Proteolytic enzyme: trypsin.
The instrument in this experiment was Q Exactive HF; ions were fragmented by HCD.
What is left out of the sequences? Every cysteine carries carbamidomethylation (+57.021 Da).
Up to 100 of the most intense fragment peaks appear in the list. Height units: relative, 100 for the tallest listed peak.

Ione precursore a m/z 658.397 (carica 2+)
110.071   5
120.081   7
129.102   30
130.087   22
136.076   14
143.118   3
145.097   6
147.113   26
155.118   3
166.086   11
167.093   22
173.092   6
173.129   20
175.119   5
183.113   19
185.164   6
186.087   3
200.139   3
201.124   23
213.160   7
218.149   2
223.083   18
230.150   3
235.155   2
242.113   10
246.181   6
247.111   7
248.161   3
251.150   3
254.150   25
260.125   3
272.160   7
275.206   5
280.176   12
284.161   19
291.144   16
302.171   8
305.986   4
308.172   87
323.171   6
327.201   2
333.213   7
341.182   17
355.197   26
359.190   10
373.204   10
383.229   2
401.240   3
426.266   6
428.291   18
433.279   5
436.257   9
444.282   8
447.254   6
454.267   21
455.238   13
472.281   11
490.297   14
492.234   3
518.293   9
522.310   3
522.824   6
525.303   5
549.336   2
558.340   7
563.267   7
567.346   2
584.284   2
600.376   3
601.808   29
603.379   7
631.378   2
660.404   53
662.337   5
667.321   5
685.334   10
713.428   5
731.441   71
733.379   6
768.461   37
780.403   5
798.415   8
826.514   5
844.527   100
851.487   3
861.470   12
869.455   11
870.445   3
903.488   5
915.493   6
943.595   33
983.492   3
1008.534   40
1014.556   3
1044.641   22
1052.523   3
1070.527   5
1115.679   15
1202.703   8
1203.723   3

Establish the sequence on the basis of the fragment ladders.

The 2+ precursor at m/z 658.397 corresponds to a neutral mass of 1314.779 Da.

y ladder from the C-terminus, baseline water + proton = 19.018:
y1 147.113: +128.095 = K
y2 275.206: +128.093 = K
y4 433.279: +158.073 = a gap (could be A + S, or G + T, in either order)
y5 490.297: +57.018 = G
y6 603.379: +113.082 = L/I
y7 660.404: +57.025 = G
y8 731.441: +71.037 = A
y9 844.527: +113.086 = L/I
y10 943.595: +99.068 = V
y11 1044.641: +101.046 = T
y12 1115.679: +71.038 = A
y13 1202.703: +87.024 = S
Final y -> MH+: 113.08 = L/I

The b-ion series, read from the N-terminus, with a start of 1.007 (one proton):
b2 201.124: +200.117 = a gap (could be L/I + S, or T + V, in either order)
b3 272.160: +71.036 = A
b4 373.204: +101.044 = T
b5 472.281: +99.077 = V
b? 713.428: +241.147 = a gap (could be L/I + Q, in either order)
b? 826.514: +113.086 = L/I

Together the steps give LSATVLAGLG[158.073]KK, with each open stretch written as its mass. I and L are not distinguished.

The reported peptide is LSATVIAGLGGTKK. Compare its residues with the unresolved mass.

- GT: calculated 158.069, observed 158.073
The peptide's calculated mass is 1314.787 Da.

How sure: probable
Peaks accounted for:
| m/z | ion |
|---|---|
| 129.10 | y1-H2O |
| 130.09 | y1-NH3 |
| 145.10 | internal AT-CO |
| 147.11 | y1 |
| 173.09 | internal AT |
| 173.13 | a2 |
| 183.11 | b2-H2O |
| 185.16 | internal VI-CO |
| 201.12 | b2 |
| 213.16 | internal VI |
| 230.15 | internal TK |
| 242.11 | internal SAT-H2O |
| 254.15 | b3-H2O |
| 260.13 | internal SAT |
| 272.16 | b3 |
| 275.21 | y2 |
| 355.20 | b4-H2O |
| 359.19 | internal SATV |
| 373.20 | b4 |
| 433.28 | y4 |
| 444.28 | a5 |
| 454.27 | b5-H2O |
| 472.28 | b5 |
| 490.30 | y5 |
| 522.82 | y11++ |
| 549.34 | y12-H2O++ |
| 558.34 | y12++ |
| 567.35 | b6-H2O |
| 603.38 | y6 |
| 660.40 | y7 |
| 713.43 | b8 |
| 731.44 | y8 |
| 826.51 | b9 |
| 844.53 | y9 |
| 943.60 | y10 |
| 1044.64 | y11 |
| 1115.68 | y12 |
| 1202.70 | y13 |
Probable second peptide in the scan: STIVM(+15.99)PATAPLAK, 2+, precursor 658.37. Ions: y2 218.15, b3 302.17, b4 401.24, y6 600.38, y8 768.46, y9 915.49